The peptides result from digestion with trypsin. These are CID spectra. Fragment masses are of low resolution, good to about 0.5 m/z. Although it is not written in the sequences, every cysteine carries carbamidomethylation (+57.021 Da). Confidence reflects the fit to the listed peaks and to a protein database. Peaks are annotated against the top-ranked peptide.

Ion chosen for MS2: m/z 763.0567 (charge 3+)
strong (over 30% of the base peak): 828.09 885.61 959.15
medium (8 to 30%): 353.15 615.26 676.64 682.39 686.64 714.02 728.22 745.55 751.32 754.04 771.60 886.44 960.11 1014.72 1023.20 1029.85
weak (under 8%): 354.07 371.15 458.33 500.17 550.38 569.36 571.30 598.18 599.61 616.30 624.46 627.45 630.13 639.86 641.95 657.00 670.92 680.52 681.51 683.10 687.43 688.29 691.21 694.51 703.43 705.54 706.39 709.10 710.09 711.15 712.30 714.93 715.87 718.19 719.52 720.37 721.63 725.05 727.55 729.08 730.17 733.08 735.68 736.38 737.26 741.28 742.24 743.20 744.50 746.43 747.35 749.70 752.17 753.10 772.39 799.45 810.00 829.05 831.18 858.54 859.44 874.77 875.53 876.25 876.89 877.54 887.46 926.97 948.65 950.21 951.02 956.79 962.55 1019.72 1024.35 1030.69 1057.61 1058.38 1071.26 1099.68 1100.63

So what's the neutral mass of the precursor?
2286.148 Da, where the mass equals 3 times (m/z − 1.00728).

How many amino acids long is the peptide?
Residues: 19.

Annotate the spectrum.
353.15: b3-H2O; 354.07: b3-H2O iso1; 371.15: b3; 458.33: y4; 571.30: y5; 615.26: b5-H2O; 682.39: y17³⁺; 686.64: y6; 714.02: y12²⁺; 728.22: b6-H2O; 771.60: y13²⁺; 828.09: y14²⁺; 885.61: y15²⁺; 959.15: y16²⁺; 962.55: y8; 1014.72: b17²⁺; 1023.20: y17²⁺; 1099.68: y9; 1100.63: y9 iso1

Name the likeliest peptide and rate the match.
ELQFDLDNNVHYLDITPLK, secure

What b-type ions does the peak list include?
b3 and b17.

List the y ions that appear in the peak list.
y4, y5, y6, y8, y9, y12, y13, y14, y15, y16 and y17.

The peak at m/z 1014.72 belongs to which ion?
Ion: b17²⁺. m/z: 1014.72. Corresponds to the first 17 residues (ELQFDLDNNVHYLDITP), charge 2+.

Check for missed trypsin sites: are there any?
Zero missed sites.